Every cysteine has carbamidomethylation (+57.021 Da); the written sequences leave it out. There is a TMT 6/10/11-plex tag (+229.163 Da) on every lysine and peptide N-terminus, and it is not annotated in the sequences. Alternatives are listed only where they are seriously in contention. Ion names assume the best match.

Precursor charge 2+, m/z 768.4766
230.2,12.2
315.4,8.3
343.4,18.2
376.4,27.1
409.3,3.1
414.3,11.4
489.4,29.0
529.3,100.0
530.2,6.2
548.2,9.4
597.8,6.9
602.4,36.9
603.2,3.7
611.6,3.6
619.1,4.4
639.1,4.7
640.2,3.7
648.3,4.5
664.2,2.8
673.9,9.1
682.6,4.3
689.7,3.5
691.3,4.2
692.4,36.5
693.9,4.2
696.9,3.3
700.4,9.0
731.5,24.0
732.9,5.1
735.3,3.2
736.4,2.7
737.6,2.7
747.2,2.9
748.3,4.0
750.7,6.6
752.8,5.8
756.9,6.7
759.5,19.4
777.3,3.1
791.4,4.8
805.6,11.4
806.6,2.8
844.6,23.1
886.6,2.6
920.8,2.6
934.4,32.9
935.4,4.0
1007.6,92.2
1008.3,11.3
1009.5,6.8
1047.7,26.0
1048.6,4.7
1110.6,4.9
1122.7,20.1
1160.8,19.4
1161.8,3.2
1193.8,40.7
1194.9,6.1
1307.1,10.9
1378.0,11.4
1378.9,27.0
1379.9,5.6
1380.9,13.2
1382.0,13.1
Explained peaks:
a1 315.4
b1 343.4
y1 376.4
b2 414.3
y2 489.4
b3 529.3
b3 13C 530.2
y3 602.4
y3 13C 603.2
b4 692.4
y4 731.5
p-H2O++ 759.5
b5 805.6
b5 13C 806.6
y5 844.6
b6 934.4
b6 13C 935.4
y6 1007.6
b7 1047.7
b7 13C 1048.6
y7 1122.7
b8 1160.8
b8 13C 1161.8
y8 1193.8
y8 13C 1194.9
Possible sequences:
  IADYLELLK (prob. 99%)
Theoretical neutral mass: 1534.9376 Da
Share of listed intensity explained: 71%
Measured neutral mass: 1534.939 Da

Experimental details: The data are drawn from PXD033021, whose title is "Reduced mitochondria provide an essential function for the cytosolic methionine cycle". This one is from Paratrimastix pyriformis. Proteins were proteolysed with trypsin. Instrument: Orbitrap Fusion, CID. Expect fragment mass errors of up to 0.5 m/z.